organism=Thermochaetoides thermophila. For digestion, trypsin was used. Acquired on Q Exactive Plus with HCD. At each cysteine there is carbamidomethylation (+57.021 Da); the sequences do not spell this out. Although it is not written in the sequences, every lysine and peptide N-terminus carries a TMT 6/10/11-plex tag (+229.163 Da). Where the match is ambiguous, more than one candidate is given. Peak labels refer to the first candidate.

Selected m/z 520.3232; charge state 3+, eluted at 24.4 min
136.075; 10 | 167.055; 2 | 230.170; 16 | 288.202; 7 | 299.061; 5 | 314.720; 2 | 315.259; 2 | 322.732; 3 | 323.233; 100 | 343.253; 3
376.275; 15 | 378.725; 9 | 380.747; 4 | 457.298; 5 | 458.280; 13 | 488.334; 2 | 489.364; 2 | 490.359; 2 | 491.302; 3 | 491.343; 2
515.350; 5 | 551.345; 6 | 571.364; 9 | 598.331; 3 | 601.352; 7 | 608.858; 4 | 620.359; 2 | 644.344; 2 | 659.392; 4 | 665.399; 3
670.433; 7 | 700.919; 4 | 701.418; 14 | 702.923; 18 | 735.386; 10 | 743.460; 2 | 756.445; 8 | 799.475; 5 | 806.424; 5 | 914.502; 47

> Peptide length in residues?
Peptide length = 9 residues.

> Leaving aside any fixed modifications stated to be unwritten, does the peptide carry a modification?
The answer is no.

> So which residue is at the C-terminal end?
K (lysine).

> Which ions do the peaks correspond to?
376.275 = y1; 323.233 = y3(2+); 380.747 = y4(2+); 551.345 = y7(2+); 608.858 = y8(2+); 343.253 = b1; 458.280 = b2; 571.364 = b3; 670.433 = b4; 799.475 = b5; 914.502 = b6; 515.350 = y2-NH3; 314.720 = y3-NH3(2+); 743.460 = y4-NH3; 315.259 = a1; 230.170 = whole tag

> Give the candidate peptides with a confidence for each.
1) IDIVEDIRK (confidence 99%)

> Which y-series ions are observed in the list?
y1, y3, y4, y7 and y8.

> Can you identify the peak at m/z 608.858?
It is y8(2+) at m/z 608.858: the last 8 residues (DIVEDIRK), charge 2+.